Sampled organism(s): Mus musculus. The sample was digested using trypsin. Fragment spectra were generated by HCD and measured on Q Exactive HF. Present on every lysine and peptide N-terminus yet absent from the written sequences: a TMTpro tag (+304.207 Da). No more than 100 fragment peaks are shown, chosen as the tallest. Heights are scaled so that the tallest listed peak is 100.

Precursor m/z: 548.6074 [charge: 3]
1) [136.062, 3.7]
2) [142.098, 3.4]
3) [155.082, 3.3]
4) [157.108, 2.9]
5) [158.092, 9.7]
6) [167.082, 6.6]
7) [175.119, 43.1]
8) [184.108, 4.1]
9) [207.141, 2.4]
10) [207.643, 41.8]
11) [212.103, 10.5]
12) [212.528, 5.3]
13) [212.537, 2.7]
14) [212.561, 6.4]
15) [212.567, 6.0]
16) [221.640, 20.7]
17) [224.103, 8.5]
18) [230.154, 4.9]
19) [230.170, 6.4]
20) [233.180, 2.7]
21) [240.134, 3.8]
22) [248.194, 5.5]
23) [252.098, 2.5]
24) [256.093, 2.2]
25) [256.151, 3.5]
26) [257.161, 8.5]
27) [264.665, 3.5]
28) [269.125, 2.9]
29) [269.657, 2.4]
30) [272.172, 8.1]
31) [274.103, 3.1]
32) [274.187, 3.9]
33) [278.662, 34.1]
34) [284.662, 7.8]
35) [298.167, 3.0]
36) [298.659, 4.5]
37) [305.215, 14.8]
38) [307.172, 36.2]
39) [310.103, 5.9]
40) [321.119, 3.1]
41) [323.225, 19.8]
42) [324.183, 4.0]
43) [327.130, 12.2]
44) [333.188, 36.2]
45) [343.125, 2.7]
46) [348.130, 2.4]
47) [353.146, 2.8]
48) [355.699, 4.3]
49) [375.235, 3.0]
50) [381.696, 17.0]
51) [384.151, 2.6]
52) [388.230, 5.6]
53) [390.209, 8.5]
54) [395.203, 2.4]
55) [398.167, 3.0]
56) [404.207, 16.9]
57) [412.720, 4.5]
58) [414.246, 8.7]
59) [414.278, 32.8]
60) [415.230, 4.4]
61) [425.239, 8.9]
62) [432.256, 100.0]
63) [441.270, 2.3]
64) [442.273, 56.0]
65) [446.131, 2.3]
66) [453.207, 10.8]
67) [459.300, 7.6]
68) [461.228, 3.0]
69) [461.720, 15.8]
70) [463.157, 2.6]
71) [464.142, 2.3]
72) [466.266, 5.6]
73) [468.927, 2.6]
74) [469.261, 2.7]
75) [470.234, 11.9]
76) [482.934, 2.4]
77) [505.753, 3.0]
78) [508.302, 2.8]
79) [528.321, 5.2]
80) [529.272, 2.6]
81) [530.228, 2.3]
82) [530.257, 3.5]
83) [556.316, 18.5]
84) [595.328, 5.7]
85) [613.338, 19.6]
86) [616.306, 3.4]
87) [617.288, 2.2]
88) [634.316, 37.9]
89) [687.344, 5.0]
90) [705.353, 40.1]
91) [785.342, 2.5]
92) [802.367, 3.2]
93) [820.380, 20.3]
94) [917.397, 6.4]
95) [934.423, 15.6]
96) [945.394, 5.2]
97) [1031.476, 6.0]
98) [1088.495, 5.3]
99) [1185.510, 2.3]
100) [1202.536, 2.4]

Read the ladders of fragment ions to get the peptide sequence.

From precursor m/z 548.6074 and charge 3+, the neutral mass comes to 1642.800 Da.

Here is the y series, read from the C-terminus and starting from water plus a proton (19.018):
y1 175.119: +156.101 = R
y2 274.187: +99.068 = V
y3 375.235: +101.048 = T
y4 432.256: +57.021 = G
y6 634.316: +202.060 = perhaps A + M, or C + V, or D + S (order unknown)
y7 705.353: +71.037 = A
y8 820.380: +115.027 = D
y9 934.423: +114.043 = N
y10 1031.476: +97.053 = P
y11 1088.495: +57.019 = G
y12 1202.536: +114.041 = N
Delta (MH+ - last y): 441.27 = H with the terminal +304.21

From the N-terminus, the b series, with one proton (1.007) as its origin:
b1 442.273: +441.266 = H with the terminal +304.21
b2 556.316: +114.043 = N
b3 613.338: +57.022 = G

From these steps alone: HNGPNDA(202.060 Da)GTVR.

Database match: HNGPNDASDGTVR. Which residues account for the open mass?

202.060 Da is SD, whose residues add up to 202.059.
Calculated mass 1642.798 Da; observed 1642.800 Da.

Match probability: 0.99
Fragment assignments:
432.256  y(4)
442.273  b(1)
175.119  y(1)
705.353  y(7)
634.316  y(6)
307.172  b(3)^2
278.662  b(2)^2
414.278  a(1)
221.640  b(1)^2
820.380  y(8)
613.338  b(3)
556.316  b(2)
404.207  b(5)-NH3^2
461.720  b(6)-NH3^2
934.423  y(9)
305.215  intact tag
327.130  internal PND
470.234  b(6)^2
212.103  internal PN
158.092  y(1)-NH3
414.246  y(4)-H2O
257.161  y(2)-NH3
917.397  y(9)-NH3
1031.476  y(10)
595.328  b(3)-H2O
1088.495  y(11)
528.321  a(2)
687.344  y(7)-H2O
298.659  b(3)-NH3^2
412.720  b(5)^2
415.230  y(4)-NH3
355.699  b(4)^2
184.108  internal PN-CO
274.187  y(2)
530.257  y(5)-NH3
616.306  y(6)-H2O
155.082  internal GP
802.367  y(8)-H2O
274.103  internal DAS
398.167  internal PNDA
505.753  b(7)^2
375.235  y(3)
461.228  b(6)-H2O^2
298.167  b(3)-H2O^2
157.108  y(1)-H2O
269.125  internal NGP
384.151  internal GPND
529.272  y(5)-H2O
269.657  b(2)-H2O^2
1202.536  y(12)
1185.510  y(12)-NH3
256.093  internal DAS-H2O
617.288  y(6)-NH3